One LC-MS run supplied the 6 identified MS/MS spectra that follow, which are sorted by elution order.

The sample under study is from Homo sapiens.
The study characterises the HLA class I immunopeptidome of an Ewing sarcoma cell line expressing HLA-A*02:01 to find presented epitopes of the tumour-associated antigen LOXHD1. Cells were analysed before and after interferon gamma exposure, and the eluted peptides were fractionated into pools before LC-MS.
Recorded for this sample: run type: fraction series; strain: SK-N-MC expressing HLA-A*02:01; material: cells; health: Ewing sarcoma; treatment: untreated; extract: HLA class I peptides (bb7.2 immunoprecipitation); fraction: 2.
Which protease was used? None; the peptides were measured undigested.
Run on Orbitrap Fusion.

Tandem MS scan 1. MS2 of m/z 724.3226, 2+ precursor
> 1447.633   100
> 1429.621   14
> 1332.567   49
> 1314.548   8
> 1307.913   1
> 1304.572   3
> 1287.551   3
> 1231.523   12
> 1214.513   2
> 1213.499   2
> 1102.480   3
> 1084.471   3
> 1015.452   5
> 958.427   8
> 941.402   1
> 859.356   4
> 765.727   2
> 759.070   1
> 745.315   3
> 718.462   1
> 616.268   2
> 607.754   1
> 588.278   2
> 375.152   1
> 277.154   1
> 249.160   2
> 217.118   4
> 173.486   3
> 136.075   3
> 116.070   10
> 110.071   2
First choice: YLSDHENVGSETP - 0.99
Intensity explained: 88%; From protein: ELKS/Rab6-interacting/CAST family member 1 (ERC1, Q8IUD2); Species: Homo sapiens; Order not fixed by the main ion series: Y1-L2, S3-H5
Fragment ions:
> 1447.633   100 precursor
> 1429.621   14 unknown
> 1332.567   49 b12
> 1314.548   8 b12-H2O
> 1307.913   1 unknown
> 1304.572   3 a12
> 1287.551   3 unknown
> 1231.523   12 b11
> 1214.513   2 unknown
> 1213.499   2 unknown
> 1102.480   3 b10
> 1084.471   3 unknown
> 1015.452   5 b9
> 958.427   8 b8
> 941.402   1 b8-NH3
> 859.356   4 b7
> 765.727   2 unknown
> 759.070   1 unknown
> 745.315   3 b6
> 718.462   1 unknown
> 616.268   2 b5
> 607.754   1 b11-NH3++
> 588.278   2 a5
> 375.152   1 int. GSET
> 277.154   1 b2
> 249.160   2 a2
> 217.118   4 y2
> 173.486   3 unknown
> 136.075   3 imm(Y)
> 116.070   10 y1
> 110.071   2 imm(H)

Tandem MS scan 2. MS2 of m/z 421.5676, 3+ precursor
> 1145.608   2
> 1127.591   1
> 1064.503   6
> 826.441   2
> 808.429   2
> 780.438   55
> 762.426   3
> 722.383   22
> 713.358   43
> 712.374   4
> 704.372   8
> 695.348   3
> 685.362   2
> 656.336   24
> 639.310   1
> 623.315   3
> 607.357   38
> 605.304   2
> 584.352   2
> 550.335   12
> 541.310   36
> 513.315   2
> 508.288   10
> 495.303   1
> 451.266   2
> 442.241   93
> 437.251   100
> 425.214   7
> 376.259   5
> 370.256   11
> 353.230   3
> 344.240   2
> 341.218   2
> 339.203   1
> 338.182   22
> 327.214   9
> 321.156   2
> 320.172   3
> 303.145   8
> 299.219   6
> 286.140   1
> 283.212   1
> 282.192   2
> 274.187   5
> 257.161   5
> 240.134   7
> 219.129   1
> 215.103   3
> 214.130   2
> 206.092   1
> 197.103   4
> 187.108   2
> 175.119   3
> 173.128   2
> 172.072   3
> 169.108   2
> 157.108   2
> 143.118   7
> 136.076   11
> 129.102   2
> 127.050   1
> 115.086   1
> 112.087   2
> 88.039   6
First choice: RGLDVDGIYRV - 0.99
Intensity explained: 72%; Order not fixed by the main ion series: R1-G2
Fragment ions:
> 1145.608   2 b10
> 1127.591   1 b10-H2O
> 1064.503   6 unknown
> 826.441   2 b8
> 808.429   2 b8-H2O
> 780.438   55 unknown
> 762.426   3 unknown
> 722.383   22 y6
> 713.358   43 b7
> 712.374   4 unknown
> 704.372   8 y6-H2O
> 695.348   3 b7-H2O
> 685.362   2 a7
> 656.336   24 b6
> 639.310   1 b6-NH3
> 623.315   3 unknown
> 607.357   38 y5
> 605.304   2 unknown
> 584.352   2 unknown
> 550.335   12 y4
> 541.310   36 b5
> 513.315   2 a5
> 508.288   10 unknown
> 495.303   1 unknown
> 451.266   2 unknown
> 442.241   93 b4
> 437.251   100 y3
> 425.214   7 b4-NH3
> 376.259   5 unknown
> 370.256   11 unknown
> 353.230   3 unknown
> 344.240   2 unknown
> 341.218   2 unknown
> 339.203   1 unknown
> 338.182   22 unknown
> 327.214   9 b3
> 321.156   2 unknown
> 320.172   3 int. YR
> 303.145   8 unknown
> 299.219   6 a3
> 286.140   1 int. GLD
> 283.212   1 unknown
> 282.192   2 unknown
> 274.187   5 y2
> 257.161   5 y2-NH3
> 240.134   7 unknown
> 219.129   1 y3++
> 215.103   3 int. DV
> 214.130   2 b2
> 206.092   1 unknown
> 197.103   4 b2-NH3
> 187.108   2 int. DV-CO
> 175.119   3 unknown
> 173.128   2 unknown
> 172.072   3 unknown
> 169.108   2 unknown
> 157.108   2 unknown
> 143.118   7 unknown
> 136.076   11 imm(Y)
> 129.102   2 unknown
> 127.050   1 unknown
> 115.086   1 unknown
> 112.087   2 imm(R-NH3)
> 88.039   6 imm(D)

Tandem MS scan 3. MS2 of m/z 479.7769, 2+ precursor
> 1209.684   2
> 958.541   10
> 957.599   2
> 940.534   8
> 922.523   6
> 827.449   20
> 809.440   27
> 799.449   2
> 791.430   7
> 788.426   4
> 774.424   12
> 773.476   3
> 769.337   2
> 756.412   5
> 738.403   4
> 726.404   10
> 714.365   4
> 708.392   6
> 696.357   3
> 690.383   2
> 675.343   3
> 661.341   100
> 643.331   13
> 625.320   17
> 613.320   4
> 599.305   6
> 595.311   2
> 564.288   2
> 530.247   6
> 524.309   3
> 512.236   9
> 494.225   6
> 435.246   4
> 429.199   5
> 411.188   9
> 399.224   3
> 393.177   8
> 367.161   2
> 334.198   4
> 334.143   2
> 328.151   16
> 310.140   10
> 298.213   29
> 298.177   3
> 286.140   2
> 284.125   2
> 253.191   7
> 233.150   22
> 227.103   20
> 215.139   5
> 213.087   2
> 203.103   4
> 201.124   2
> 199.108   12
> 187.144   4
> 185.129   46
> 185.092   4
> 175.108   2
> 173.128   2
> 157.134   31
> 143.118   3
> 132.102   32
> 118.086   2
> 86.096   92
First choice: ALIPETTTL - 0.99
Intensity explained: 79%; From protein: Chemokine-like factor (CKLF, Q9UBR5); Species: Homo sapiens; Order not fixed by the main ion series: A1-L2
Fragment ions:
> 1209.684   2 unknown
> 958.541   10 precursor
> 957.599   2 unknown
> 940.534   8 unknown
> 922.523   6 unknown
> 827.449   20 b8
> 809.440   27 b8-H2O
> 799.449   2 unknown
> 791.430   7 unknown
> 788.426   4 unknown
> 774.424   12 y7
> 773.476   3 unknown
> 769.337   2 unknown
> 756.412   5 y7-H2O
> 738.403   4 unknown
> 726.404   10 b7
> 714.365   4 unknown
> 708.392   6 b7-H2O
> 696.357   3 unknown
> 690.383   2 unknown
> 675.343   3 unknown
> 661.341   100 y6
> 643.331   13 y6-H2O
> 625.320   17 unknown
> 613.320   4 unknown
> 599.305   6 unknown
> 595.311   2 unknown
> 564.288   2 y5
> 530.247   6 int. PETTT
> 524.309   3 b5
> 512.236   9 unknown
> 494.225   6 unknown
> 435.246   4 y4
> 429.199   5 int. PETT
> 411.188   9 unknown
> 399.224   3 unknown
> 393.177   8 unknown
> 367.161   2 unknown
> 334.198   4 y3
> 334.143   2 unknown
> 328.151   16 int. PET
> 310.140   10 int. PET-H2O
> 298.213   29 b3
> 298.177   3 unknown
> 286.140   2 unknown
> 284.125   2 unknown
> 253.191   7 unknown
> 233.150   22 y2
> 227.103   20 int. PE
> 215.139   5 y2-H2O
> 213.087   2 unknown
> 203.103   4 int. TT
> 201.124   2 unknown
> 199.108   12 int. PE-CO
> 187.144   4 unknown
> 185.129   46 b2
> 185.092   4 int. TT-H2O
> 175.108   2 int. TT-CO
> 173.128   2 unknown
> 157.134   31 a2
> 143.118   3 unknown
> 132.102   32 y1
> 118.086   2 unknown
> 86.096   92 imm(L/I)

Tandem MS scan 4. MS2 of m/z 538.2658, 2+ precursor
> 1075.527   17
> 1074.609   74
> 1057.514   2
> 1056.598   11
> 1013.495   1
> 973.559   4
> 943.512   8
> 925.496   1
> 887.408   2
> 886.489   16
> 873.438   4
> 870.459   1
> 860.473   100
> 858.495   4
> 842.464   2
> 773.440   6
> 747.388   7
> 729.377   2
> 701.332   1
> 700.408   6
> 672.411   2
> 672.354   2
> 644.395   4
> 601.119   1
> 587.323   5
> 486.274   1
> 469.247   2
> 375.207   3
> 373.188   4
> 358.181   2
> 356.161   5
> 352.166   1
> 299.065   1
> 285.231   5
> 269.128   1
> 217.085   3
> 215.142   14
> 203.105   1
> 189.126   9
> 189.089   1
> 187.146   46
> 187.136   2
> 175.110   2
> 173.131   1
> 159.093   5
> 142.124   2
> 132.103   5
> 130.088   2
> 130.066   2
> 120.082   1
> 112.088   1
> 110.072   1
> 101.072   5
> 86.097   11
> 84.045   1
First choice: TTVDHFWGL - 0.90
Intensity explained: 15%; From protein: SUN domain-containing protein 1 (SUN1, O94901); Species: Homo sapiens; Order not fixed by the main ion series: V3-F6
Fragment ions:
> 1075.527   17 precursor
> 1074.609   74 unknown
> 1057.514   2 unknown
> 1056.598   11 unknown
> 1013.495   1 unknown
> 973.559   4 unknown
> 943.512   8 unknown
> 925.496   1 unknown
> 887.408   2 b7
> 886.489   16 unknown
> 873.438   4 y7
> 870.459   1 unknown
> 860.473   100 unknown
> 858.495   4 unknown
> 842.464   2 unknown
> 773.440   6 unknown
> 747.388   7 unknown
> 729.377   2 unknown
> 701.332   1 b6
> 700.408   6 unknown
> 672.411   2 unknown
> 672.354   2 unknown
> 644.395   4 unknown
> 601.119   1 unknown
> 587.323   5 unknown
> 486.274   1 unknown
> 469.247   2 unknown
> 375.207   3 y3
> 373.188   4 unknown
> 358.181   2 unknown
> 356.161   5 unknown
> 352.166   1 unknown
> 299.065   1 unknown
> 285.231   5 unknown
> 269.128   1 unknown
> 217.085   3 unknown
> 215.142   14 unknown
> 203.105   1 b2
> 189.126   9 y2
> 189.089   1 unknown
> 187.146   46 unknown
> 187.136   2 unknown
> 175.110   2 a2
> 173.131   1 unknown
> 159.093   5 imm(W)
> 142.124   2 unknown
> 132.103   5 y1
> 130.088   2 unknown
> 130.066   2 unknown
> 120.082   1 imm(F)
> 112.088   1 unknown
> 110.072   1 imm(H)
> 101.072   5 unknown
> 86.097   11 imm(L/I)
> 84.045   1 unknown
Looks chimeric with: TLSERLWGL [z=2] - 215.142 -> b2; 587.323 -> b5; 644.395 -> y5; 700.408 -> b6; 773.440 -> y6; 860.473 -> y7; 886.489 -> b7; 943.512 -> b8; 973.559 -> y8

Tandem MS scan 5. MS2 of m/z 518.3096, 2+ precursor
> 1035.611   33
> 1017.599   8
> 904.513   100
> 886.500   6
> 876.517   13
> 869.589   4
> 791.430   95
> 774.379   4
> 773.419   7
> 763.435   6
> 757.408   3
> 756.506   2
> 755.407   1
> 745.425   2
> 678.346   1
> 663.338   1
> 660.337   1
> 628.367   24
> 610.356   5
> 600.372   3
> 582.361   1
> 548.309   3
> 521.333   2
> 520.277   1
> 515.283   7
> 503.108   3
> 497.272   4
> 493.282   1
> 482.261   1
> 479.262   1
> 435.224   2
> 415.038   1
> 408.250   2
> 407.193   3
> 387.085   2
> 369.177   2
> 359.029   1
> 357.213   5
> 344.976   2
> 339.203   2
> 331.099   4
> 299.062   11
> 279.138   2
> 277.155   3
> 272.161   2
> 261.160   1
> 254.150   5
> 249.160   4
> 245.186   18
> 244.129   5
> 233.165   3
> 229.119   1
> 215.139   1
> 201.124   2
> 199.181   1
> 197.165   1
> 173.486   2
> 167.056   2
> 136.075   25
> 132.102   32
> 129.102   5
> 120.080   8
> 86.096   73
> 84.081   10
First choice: KDIGTLYLL - 0.99
Intensity explained: 85%; From protein: Cytochrome c oxidase subunit 1 (MT-CO1, P00395); Species: Homo sapiens; Order not fixed by the main ion series: K1-D2, G4-T5
Fragment ions:
> 1035.611   33 precursor
> 1017.599   8 unknown
> 904.513   100 b8
> 886.500   6 b8-H2O
> 876.517   13 a8
> 869.589   4 unknown
> 791.430   95 b7
> 774.379   4 unknown
> 773.419   7 b7-H2O
> 763.435   6 a7
> 757.408   3 unknown
> 756.506   2 unknown
> 755.407   1 unknown
> 745.425   2 unknown
> 678.346   1 unknown
> 663.338   1 unknown
> 660.337   1 unknown
> 628.367   24 b6
> 610.356   5 b6-H2O
> 600.372   3 a6
> 582.361   1 unknown
> 548.309   3 unknown
> 521.333   2 y4
> 520.277   1 unknown
> 515.283   7 b5
> 503.108   3 unknown
> 497.272   4 b5-H2O
> 493.282   1 unknown
> 482.261   1 unknown
> 479.262   1 unknown
> 435.224   2 int. GTLY
> 415.038   1 unknown
> 408.250   2 y3
> 407.193   3 unknown
> 387.085   2 unknown
> 369.177   2 unknown
> 359.029   1 unknown
> 357.213   5 b3
> 344.976   2 unknown
> 339.203   2 b3-H2O
> 331.099   4 unknown
> 299.062   11 unknown
> 279.138   2 unknown
> 277.155   3 int. LY
> 272.161   2 int. IGT
> 261.160   1 unknown
> 254.150   5 int. IGT-H2O
> 249.160   4 int. LY-CO
> 245.186   18 y2
> 244.129   5 b2
> 233.165   3 unknown
> 229.119   1 int. DI
> 215.139   1 int. TL
> 201.124   2 int. DI-CO
> 199.181   1 unknown
> 197.165   1 unknown
> 173.486   2 unknown
> 167.056   2 unknown
> 136.075   25 imm(Y)
> 132.102   32 y1
> 129.102   5 unknown
> 120.080   8 unknown
> 86.096   73 imm(L/I)
> 84.081   10 imm(K-NH3)

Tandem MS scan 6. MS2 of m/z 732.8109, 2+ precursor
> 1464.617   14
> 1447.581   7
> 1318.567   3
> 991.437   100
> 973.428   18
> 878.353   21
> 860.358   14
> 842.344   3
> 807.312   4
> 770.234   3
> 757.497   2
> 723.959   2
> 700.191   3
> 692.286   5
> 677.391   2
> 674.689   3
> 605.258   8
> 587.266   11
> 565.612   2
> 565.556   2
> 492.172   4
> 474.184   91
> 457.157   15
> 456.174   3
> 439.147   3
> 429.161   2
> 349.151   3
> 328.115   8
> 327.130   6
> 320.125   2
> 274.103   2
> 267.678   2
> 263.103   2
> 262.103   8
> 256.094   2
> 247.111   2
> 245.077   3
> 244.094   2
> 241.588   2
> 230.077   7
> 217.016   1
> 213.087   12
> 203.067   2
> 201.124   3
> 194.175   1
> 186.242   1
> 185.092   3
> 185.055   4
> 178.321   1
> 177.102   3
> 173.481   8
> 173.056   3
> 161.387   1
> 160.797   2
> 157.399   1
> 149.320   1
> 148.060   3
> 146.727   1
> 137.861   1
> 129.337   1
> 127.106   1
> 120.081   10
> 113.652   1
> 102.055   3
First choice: DGGFDLSDALPDNE - 0.99
Intensity explained: 78%; From protein: CD99 antigen (CD99, P14209); Species: Homo sapiens; Order not fixed by the main ion series: D1-G2, F4-D5, P11-D12
Fragment ions:
> 1464.617   14 precursor
> 1447.581   7 unknown
> 1318.567   3 unknown
> 991.437   100 b10
> 973.428   18 unknown
> 878.353   21 b9
> 860.358   14 y8
> 842.344   3 unknown
> 807.312   4 b8
> 770.234   3 unknown
> 757.497   2 unknown
> 723.959   2 unknown
> 700.191   3 unknown
> 692.286   5 b7
> 677.391   2 unknown
> 674.689   3 unknown
> 605.258   8 b6
> 587.266   11 y5
> 565.612   2 unknown
> 565.556   2 unknown
> 492.172   4 b5
> 474.184   91 y4
> 457.157   15 y4-NH3
> 456.174   3 y4-H2O
> 439.147   3 unknown
> 429.161   2 unknown
> 349.151   3 unknown
> 328.115   8 unknown
> 327.130   6 int. PDN
> 320.125   2 int. GFD
> 274.103   2 int. SDA
> 267.678   2 unknown
> 263.103   2 int. FD
> 262.103   8 y2
> 256.094   2 int. SDA-H2O
> 247.111   2 unknown
> 245.077   3 y2-NH3
> 244.094   2 y2-H2O
> 241.588   2 unknown
> 230.077   7 b3
> 217.016   1 unknown
> 213.087   12 int. PD
> 203.067   2 int. SD
> 201.124   3 int. LS
> 194.175   1 unknown
> 186.242   1 unknown
> 185.092   3 int. PD-CO
> 185.055   4 int. SD-H2O
> 178.321   1 unknown
> 177.102   3 unknown
> 173.481   8 unknown
> 173.056   3 b2
> 161.387   1 unknown
> 160.797   2 unknown
> 157.399   1 unknown
> 149.320   1 unknown
> 148.060   3 y1
> 146.727   1 unknown
> 137.861   1 unknown
> 129.337   1 unknown
> 127.106   1 unknown
> 120.081   10 imm(F)
> 113.652   1 unknown
> 102.055   3 imm(E)